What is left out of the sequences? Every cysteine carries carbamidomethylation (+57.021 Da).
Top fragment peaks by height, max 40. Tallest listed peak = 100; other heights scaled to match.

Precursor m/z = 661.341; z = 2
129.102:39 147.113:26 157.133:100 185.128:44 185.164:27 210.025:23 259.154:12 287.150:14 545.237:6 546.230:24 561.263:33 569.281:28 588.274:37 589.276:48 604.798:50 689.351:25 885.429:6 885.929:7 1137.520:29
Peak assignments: 157.133 a_2, 604.798 y_11++, 185.128 b_2, 129.102 y_1-H2O, 561.263 y_5, 569.281 y_10++, 147.113 y_1, 689.351 y_6
Top hit: IAGDYLKGQNDK, probability 0.90
Modified residues: none
Elemental formula: C57H92N16O20
Monoisotopic mass: 1320.6674 Da
Explained intensity: 60%
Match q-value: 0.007
Neutral mass: 1320.667 Da
Residues whose order the peaks leave open: G3-L6, G8-D11

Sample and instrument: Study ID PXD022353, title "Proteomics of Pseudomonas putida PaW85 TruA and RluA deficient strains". The sample was sourced from Pseudomonas putida KT2440. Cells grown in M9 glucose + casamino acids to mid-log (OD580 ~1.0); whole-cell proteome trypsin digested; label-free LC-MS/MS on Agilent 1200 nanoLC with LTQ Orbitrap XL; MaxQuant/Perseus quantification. Sample details: strain: PaW85 (KT2440 isogenic); material: whole cells; genotype: wild type; medium: M9 glucose + casamino acids; time: mid-log phase. Peptides were generated by digestion with trypsin. Instrument of acquisition: LTQ Orbitrap XL.